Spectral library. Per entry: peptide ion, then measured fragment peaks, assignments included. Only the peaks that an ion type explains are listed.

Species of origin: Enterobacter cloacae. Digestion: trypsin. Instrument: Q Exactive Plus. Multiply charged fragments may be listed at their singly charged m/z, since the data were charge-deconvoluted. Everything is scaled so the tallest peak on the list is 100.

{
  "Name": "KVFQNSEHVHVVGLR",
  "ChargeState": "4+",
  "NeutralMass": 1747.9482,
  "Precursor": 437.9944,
  "data": [[158.093, 15, "y1-NH3"], [175.120, 78, "y1"], [345.226, 97, "y3"], [375.240, 19, "b3"], [378.210, 16, "y10 3+"], [444.295, 100, "y4"], [543.366, 34, "y5"], [653.332, 32, "b11 2+"], [680.427, 87, "y6"], [779.490, 37, "y7"], [916.554, 35, "y8"], [1132.631, 20, "y10"], [1229.647, 19, "y11-NH3"], [1246.672, 37, "y11"], [1357.703, 51, "y12-NH3"]]
}
Confidence: 0.99